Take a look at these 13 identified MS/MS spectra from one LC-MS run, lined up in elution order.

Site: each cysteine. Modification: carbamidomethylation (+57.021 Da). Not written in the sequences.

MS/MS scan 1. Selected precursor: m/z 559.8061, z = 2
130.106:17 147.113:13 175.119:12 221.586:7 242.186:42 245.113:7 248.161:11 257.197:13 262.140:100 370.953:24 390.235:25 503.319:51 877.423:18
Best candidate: IKAESAEAATK (90%)
Theoretical neutral mass: 1117.5979 Da
Protein's organism: Equus caballus
Interpreted peaks: 147.11 [y1] | 248.16 [y2] | 390.24 [y4] | 877.42 [y9] | 242.19 [b2]

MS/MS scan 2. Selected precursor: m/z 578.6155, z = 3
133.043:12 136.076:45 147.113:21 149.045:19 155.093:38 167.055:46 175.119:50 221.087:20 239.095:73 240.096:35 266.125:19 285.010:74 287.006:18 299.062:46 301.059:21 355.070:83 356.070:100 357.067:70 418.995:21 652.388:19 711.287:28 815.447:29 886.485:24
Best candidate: HQADVCHAYQIVHR (90%)
Theoretical neutral mass: 1732.8216 Da
Protein's organism: Equus caballus
Interpreted peaks: 175.12 [y1] | 652.39 [y5] | 815.45 [y6] | 886.49 [y7] | 266.13 [b2] | 711.29 [b6] | 133.04 [immonium C(cam)] | 136.08 [immonium Y]

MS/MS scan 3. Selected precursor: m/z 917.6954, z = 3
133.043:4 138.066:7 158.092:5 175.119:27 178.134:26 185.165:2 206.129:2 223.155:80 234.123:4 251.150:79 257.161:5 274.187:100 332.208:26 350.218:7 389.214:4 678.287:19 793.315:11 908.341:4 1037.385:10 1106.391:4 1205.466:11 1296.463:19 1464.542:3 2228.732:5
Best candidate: HLVCNGDRDCLDGSDEDDCEDVR (90%)
Theoretical neutral mass: 2750.0603 Da
Protein's organism: Equus caballus
Interpreted peaks: 175.12 [y1] | 274.19 [y2] | 389.21 [y3] | 678.29 [y5] | 793.32 [y6] | 908.34 [y7] | 1037.39 [y8] | 1296.46 [y11] | 251.15 [b2] | 350.22 [b3] | 158.09 [y1-NH3] | 257.16 [y2-NH3] | 332.21 [b3-H2O] | 223.16 [a2] | 133.04 [immonium C(cam)]

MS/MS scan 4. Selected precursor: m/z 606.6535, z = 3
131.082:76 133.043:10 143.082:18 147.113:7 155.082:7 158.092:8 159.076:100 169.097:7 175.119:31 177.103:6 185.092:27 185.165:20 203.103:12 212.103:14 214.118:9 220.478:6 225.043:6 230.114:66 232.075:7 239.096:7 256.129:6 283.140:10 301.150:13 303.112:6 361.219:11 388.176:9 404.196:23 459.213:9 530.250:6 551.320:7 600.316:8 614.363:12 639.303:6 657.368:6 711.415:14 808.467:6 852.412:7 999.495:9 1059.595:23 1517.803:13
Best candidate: SAAAACARPPGPPPGLATR (90%)
Theoretical neutral mass: 1816.9366 Da
Protein's organism: Equus caballus
Interpreted peaks: 175.12 [y1] | 614.36 [y6] | 711.42 [y7] | 808.47 [y8] | 1059.60 [y11] | 1517.80 [y15] | 159.08 [b2] | 230.11 [b3] | 301.15 [b4] | 158.09 [y1-NH3] | 212.10 [b3-H2O] | 283.14 [b4-H2O] | 131.08 [a2] | 143.08 [internal AA] | 155.08 [internal PG] | 214.12 [internal AAA] | 232.08 [internal AC] | 303.11 [internal AAC] | 388.18 [internal CAR] | 459.21 [internal ACAR] | 133.04 [immonium C(cam)]

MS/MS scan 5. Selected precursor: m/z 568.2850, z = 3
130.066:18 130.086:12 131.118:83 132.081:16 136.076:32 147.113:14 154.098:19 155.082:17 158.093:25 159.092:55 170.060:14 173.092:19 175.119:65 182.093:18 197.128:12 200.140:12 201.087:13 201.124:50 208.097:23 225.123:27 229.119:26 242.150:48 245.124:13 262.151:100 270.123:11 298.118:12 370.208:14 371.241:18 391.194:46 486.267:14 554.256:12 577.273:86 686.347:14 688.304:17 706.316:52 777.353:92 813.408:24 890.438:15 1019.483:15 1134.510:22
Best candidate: LQQAKDEIAEWESR (99%)
Theoretical neutral mass: 1701.8322 Da
Interpreted peaks: 175.12 [y1] | 262.15 [y2] | 391.19 [y3] | 577.27 [y4] | 706.32 [y5] | 777.35 [y6] | 890.44 [y7] | 1019.48 [y8] | 1134.51 [y9] | 242.15 [b2] | 370.21 [b3] | 813.41 [b7] | 158.09 [y1-NH3] | 245.12 [y2-NH3] | 688.30 [y5-H2O] | 225.12 [b2-NH3] | 173.09 [internal AE-CO] | 200.14 [internal AK] | 201.09 [internal AE] | 159.09 [immonium W]

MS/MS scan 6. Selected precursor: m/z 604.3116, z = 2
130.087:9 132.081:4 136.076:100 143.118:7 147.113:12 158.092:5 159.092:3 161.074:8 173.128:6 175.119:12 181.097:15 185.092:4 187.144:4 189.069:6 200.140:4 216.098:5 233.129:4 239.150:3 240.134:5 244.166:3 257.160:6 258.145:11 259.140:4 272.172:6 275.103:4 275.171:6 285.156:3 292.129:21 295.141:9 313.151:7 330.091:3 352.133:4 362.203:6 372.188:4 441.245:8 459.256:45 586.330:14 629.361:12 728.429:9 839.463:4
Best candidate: GMYQVGLPSQK (99%)
Theoretical neutral mass: 1206.6067 Da
Protein's organism: Equus caballus
Interpreted peaks: 147.11 [y1] | 275.17 [y2] | 362.20 [y3] | 459.26 [y4] | 629.36 [y6] | 728.43 [y7] | 189.07 [b2] | 352.13 [b3] | 130.09 [y1-NH3] | 257.16 [y2-H2O] | 258.15 [y2-NH3] | 441.25 [y4-H2O] | 839.46 [y8-NH3] | 161.07 [a2] | 185.09 [internal PS] | 216.10 [internal SQ] | 285.16 [internal QVG] | 292.13 [internal YQ] | 295.14 [internal PSQ-H2O] | 313.15 [internal PSQ] | 136.08 [immonium Y]

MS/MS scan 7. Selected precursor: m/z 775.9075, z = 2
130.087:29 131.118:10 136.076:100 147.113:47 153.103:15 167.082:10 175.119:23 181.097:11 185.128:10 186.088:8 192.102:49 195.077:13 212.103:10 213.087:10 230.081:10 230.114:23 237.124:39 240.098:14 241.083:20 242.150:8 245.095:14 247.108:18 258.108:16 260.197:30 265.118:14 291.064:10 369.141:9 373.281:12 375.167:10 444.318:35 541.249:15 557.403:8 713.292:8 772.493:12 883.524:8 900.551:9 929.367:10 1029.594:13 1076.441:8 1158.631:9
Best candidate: YTQEEQNTIALIK (99%)
Theoretical neutral mass: 1549.7988 Da
Protein's organism: Equus caballus
Interpreted peaks: 147.11 [y1] | 260.20 [y2] | 373.28 [y3] | 444.32 [y4] | 557.40 [y5] | 772.49 [y7] | 900.55 [y8] | 1029.59 [y9] | 1158.63 [y10] | 265.12 [b2] | 130.09 [y1-NH3] | 883.52 [y8-NH3] | 247.11 [b2-H2O] | 375.17 [b3-H2O] | 237.12 [a2] | 185.13 [internal IA] | 212.10 [internal TQ-H2O] | 230.11 [internal TQ] | 240.10 [internal QE-H2O] | 258.11 [internal QE] | 136.08 [immonium Y]

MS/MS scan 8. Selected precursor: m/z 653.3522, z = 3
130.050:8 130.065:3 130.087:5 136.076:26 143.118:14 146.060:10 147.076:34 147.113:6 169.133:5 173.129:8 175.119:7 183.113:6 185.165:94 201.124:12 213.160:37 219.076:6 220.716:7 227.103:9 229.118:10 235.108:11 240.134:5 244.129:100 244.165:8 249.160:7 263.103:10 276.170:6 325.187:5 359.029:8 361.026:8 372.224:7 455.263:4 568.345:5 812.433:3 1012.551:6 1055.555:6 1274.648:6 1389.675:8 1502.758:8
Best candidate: IVIDFDSINSRPTQKPQ (90%)
Theoretical neutral mass: 1957.0269 Da
Protein's organism: Equus caballus
Interpreted peaks: 147.08 [y1] | 244.13 [y2] | 372.22 [y3] | 1055.56 [y9] | 213.16 [b2] | 130.05 [y1-NH3] | 227.10 [y2-NH3] | 185.17 [a2] | 173.13 [internal SI-CO] | 183.11 [internal SI-H2O] | 201.12 [internal SI] | 229.12 [internal ID] | 235.11 [internal DF-CO] | 263.10 [internal DF] | 455.26 [internal PTQK]

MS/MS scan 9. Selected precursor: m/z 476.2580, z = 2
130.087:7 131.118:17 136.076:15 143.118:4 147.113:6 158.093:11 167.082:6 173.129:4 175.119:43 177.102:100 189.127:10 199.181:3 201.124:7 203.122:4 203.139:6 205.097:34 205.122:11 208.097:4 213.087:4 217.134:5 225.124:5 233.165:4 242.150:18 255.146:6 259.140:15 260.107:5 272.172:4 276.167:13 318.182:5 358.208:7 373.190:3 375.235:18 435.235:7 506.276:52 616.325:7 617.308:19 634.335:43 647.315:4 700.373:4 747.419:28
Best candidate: GFLQMVTR (99%)
Theoretical neutral mass: 950.5008 Da
Protein's organism: Equus caballus
Interpreted peaks: 175.12 [y1] | 276.17 [y2] | 375.24 [y3] | 506.28 [y4] | 634.34 [y5] | 747.42 [y6] | 205.10 [b2] | 318.18 [b3] | 158.09 [y1-NH3] | 259.14 [y2-NH3] | 358.21 [y3-NH3] | 616.33 [y5-H2O] | 617.31 [y5-NH3] | 177.10 [a2] | 173.13 [internal VT-CO] | 201.12 [internal VT] | 242.15 [internal LQ] | 260.11 [internal QM] | 373.19 [internal LQM]

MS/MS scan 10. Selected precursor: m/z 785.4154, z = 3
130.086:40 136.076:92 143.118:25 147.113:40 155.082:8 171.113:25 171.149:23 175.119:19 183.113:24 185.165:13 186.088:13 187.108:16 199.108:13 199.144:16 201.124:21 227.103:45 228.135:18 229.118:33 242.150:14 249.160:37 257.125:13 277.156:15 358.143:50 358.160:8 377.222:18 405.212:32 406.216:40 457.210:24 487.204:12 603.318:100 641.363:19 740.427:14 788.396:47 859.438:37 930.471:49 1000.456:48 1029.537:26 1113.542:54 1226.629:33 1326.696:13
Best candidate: LDEEVNKGDILVVAAGQPEMVK (99%)
Theoretical neutral mass: 2353.2199 Da
Protein's organism: Equus caballus
Interpreted peaks: 147.11 [y1] | 377.22 [y3] | 603.32 [y5] | 788.40 [y7] | 859.44 [y8] | 930.47 [y9] | 1029.54 [y10] | 229.12 [b2] | 358.16 [b3] | 487.20 [b4] | 1000.46 [b9] | 1113.54 [b10] | 1226.63 [b11] | 130.09 [y1-NH3] | 201.12 [a2] | 143.12 [internal VA-CO] | 171.11 [internal VA] | 171.15 [internal VV-CO] | 186.09 [internal GQ] | 199.11 [internal PE-CO] | 199.14 [internal VV] | 227.10 [internal PE] | 242.15 [internal VAA] | 257.13 [internal AGQ] | 358.14 [internal PEM] | 457.21 [internal PEMV]

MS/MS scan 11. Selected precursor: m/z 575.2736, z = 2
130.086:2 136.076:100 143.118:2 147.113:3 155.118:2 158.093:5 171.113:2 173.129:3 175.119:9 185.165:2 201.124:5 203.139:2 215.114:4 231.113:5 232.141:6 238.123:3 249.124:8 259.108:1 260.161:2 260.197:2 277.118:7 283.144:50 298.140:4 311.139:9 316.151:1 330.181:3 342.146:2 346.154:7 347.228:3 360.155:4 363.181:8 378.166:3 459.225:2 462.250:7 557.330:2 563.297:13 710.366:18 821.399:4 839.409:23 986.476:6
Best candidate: YFEFTVMGR (99%)
Theoretical neutral mass: 1148.5325 Da
Protein's organism: Equus caballus
Interpreted peaks: 175.12 [y1] | 232.14 [y2] | 363.18 [y3] | 462.25 [y4] | 563.30 [y5] | 710.37 [y6] | 839.41 [y7] | 986.48 [y8] | 311.14 [b2] | 158.09 [y1-NH3] | 215.11 [y2-NH3] | 346.15 [y3-NH3] | 821.40 [y7-H2O] | 283.14 [a2] | 173.13 [internal TV-CO] | 201.12 [internal TV] | 231.11 [internal FT-H2O] | 249.12 [internal FT] | 259.11 [internal FE-H2O] | 277.12 [internal FE] | 360.16 [internal EFT-H2O] | 378.17 [internal EFT] | 136.08 [immonium Y]

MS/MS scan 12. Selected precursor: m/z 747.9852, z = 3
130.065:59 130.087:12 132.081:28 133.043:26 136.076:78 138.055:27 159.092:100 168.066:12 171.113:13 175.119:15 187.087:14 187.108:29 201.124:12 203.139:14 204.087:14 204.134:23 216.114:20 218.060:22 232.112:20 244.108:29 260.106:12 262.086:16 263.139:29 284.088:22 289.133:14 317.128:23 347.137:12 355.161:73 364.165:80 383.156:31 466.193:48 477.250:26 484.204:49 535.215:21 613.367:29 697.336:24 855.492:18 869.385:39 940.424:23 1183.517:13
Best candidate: (-17.03)-QGDVTCVCGVGWAGDGYICGK (99%)
Theoretical neutral mass: 2240.9289 Da
Protein's organism: Equus caballus
Interpreted peaks: 204.13 [y2] | 364.17 [y3] | 477.25 [y4] | 697.34 [y6] | 869.39 [y8] | 940.42 [y9] | 1183.52 [y11] | 284.09 [b3] | 383.16 [b4] | 484.20 [b5] | 130.09 [y1-NH3] | 187.11 [y2-NH3] | 347.14 [y3-NH3] | 466.19 [b5-H2O] | 355.16 [a4] | 201.12 [internal VT] | 216.11 [internal GW-CO] | 218.06 [internal CG] | 232.11 [internal CV-CO] | 244.11 [internal GW] | 260.11 [internal CV] | 262.09 [internal TC] | 317.13 [internal VCG] | 133.04 [immonium C(cam)] | 136.08 [immonium Y] | 159.09 [immonium W]

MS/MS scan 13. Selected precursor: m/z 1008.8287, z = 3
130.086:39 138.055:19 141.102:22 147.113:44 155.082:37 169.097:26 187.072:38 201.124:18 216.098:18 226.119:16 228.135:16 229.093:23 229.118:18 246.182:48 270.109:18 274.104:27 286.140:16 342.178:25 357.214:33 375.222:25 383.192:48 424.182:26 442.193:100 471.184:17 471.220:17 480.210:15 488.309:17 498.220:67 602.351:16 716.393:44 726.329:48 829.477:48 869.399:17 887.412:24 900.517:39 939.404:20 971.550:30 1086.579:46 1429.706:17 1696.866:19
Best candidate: LSQSGEVGEPAGTDPGLDDLDAALNNLEVK (90%)
Theoretical neutral mass: 3023.4571 Da
Protein's organism: Equus caballus
Interpreted peaks: 147.11 [y1] | 246.18 [y2] | 375.22 [y3] | 488.31 [y4] | 602.35 [y5] | 716.39 [y6] | 829.48 [y7] | 900.52 [y8] | 971.55 [y9] | 1086.58 [y10] | 1429.71 [y13] | 1696.87 [y16] | 201.12 [b2] | 887.41 [b9] | 130.09 [y1-NH3] | 357.21 [y3-H2O] | 869.40 [b9-H2O] | 141.10 [internal PA-CO] | 155.08 [internal PG] | 169.10 [internal PA] | 187.07 [internal GE] | 216.10 [internal SQ] | 226.12 [internal PAG] | 228.14 [internal LN] | 229.09 [internal NN] | 229.12 [internal EV] | 270.11 [internal DPG] | 274.10 [internal SGE] | 286.14 [internal GEV] | 342.18 [internal LNN] | 383.19 [internal VGEP] | 442.19 [internal PAGTD] | 471.22 [internal NNLE] | 498.22 [internal PGLDD]

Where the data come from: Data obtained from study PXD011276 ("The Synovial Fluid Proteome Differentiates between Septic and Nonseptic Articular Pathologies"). The sample was prepared from Equus caballus. The sample: material: synovial fluid; health: healthy; collection: post mortem, abattoir; extract: ProteoMiner low-abundance protein enrichment, on-bead tryptic digest. Digest: trypsin. The spectra were recorded on Q Exactive.